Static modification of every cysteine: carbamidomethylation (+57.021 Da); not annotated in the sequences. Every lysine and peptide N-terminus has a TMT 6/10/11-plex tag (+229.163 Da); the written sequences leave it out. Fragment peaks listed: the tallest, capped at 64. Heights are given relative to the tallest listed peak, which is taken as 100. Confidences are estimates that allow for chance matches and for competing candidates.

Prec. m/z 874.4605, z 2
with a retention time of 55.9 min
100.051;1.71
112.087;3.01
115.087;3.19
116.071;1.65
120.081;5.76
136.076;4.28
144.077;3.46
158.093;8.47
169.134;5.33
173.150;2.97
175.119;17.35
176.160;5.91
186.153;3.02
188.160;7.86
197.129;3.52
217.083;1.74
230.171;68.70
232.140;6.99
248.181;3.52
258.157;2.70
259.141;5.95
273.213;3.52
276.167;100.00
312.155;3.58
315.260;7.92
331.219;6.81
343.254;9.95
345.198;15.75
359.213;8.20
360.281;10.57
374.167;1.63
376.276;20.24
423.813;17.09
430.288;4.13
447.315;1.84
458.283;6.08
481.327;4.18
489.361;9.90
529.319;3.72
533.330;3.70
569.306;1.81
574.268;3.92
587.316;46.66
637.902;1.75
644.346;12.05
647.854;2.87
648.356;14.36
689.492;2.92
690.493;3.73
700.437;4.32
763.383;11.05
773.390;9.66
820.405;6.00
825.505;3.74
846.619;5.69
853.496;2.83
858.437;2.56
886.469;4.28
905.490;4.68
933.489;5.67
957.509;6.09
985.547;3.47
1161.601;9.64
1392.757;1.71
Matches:
#1 LW(+3.99)DDGIIDPVDTR - probable
Monoisotopic mass: 1746.8991 Da; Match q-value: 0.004; Species: Mus musculus; Order taken from the database: I7-D8, P9-D11
Ion assignments: 276.17 is y2 | 230.17 is whole tag | 587.32 is y5 | 175.12 is y1 | 648.36 is b3 | 763.38 is b4 | 343.25 is b1 | 1161.60 is b8 | 158.09 is y1-NH3 | 315.26 is a1 | 820.41 is b5 | 259.14 is y2-NH3 | 933.49 is b6 | 169.13 is internal-PV-CO | 905.49 is a6 | 533.33 is b2 | 312.16 is internal-DPV | 197.13 is internal-PV | 112.09 is immonium R-NH3 | 258.16 is y2-H2O | 569.31 is y5-H2O | 217.08 is internal-DT | 374.17 is y3-NH3

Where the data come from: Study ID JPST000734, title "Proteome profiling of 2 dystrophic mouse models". The sample originates from Mus musculus. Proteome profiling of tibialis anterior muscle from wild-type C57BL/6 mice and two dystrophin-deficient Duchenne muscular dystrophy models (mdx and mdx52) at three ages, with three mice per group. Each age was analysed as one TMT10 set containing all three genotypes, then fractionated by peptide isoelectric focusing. Conditions of this sample: strain: C57BL/6 background; material: tibialis anterior muscle; health: mixed: healthy and Duchenne muscular dystrophy models; time: 80 weeks of age; multiplexed genotypes: wild type, mdx, mdx52 (3 mice each); fraction: IEF fraction 01. Protein cleavage by trypsin. Precursors were fragmented using HCD; instrument: Q Exactive.